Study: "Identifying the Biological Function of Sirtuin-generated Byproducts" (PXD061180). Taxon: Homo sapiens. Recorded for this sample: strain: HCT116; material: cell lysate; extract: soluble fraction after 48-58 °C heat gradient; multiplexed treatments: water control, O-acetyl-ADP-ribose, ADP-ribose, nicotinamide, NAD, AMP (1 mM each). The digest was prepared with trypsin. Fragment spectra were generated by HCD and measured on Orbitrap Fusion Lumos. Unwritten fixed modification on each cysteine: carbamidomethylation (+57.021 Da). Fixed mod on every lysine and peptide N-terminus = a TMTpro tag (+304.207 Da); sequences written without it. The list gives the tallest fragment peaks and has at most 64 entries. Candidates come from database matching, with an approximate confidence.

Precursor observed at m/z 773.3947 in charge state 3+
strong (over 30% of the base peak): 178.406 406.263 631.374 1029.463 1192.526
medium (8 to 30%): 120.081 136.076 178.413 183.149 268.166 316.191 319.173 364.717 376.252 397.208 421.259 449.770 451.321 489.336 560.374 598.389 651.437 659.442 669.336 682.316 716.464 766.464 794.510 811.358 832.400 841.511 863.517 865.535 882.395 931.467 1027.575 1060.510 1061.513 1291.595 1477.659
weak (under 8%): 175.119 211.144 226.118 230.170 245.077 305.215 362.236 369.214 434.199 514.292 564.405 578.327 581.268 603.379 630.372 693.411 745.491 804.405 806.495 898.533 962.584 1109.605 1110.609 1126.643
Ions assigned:
175.119  y1 +R
319.173  y3 +SG
434.199  y4 +D
581.268  y5 +F
682.316  y6 +T
811.358  y7 +E
882.395  y8 +A
1029.463  y9 +F
1192.526  y10 +Y
1291.595  y11 +V
1477.659  y13 +GE
406.263  b1 +T
631.374  b3 +PQ
841.511  b5 +PI
898.533  b6 +G
1027.575  b7 +E
1126.643  b8 +V
603.379  a3
183.149  int PI-CO
211.144  int PI
226.118  int PQ
268.166  int PIG
397.208  int PIGE
120.081  F immonium
136.076  Y immonium
305.215  intact tag
Ranked matches:
* TPQPIGEVYFAETFDSGR: 99%
Mass error: +3.1 ppm
Explained intensity: 53%
Backbone bonds with an ion: 14 of 17
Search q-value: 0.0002
Protein's organism: Homo sapiens
Order taken from the database: P2-Q3, P4-I5, S16-G17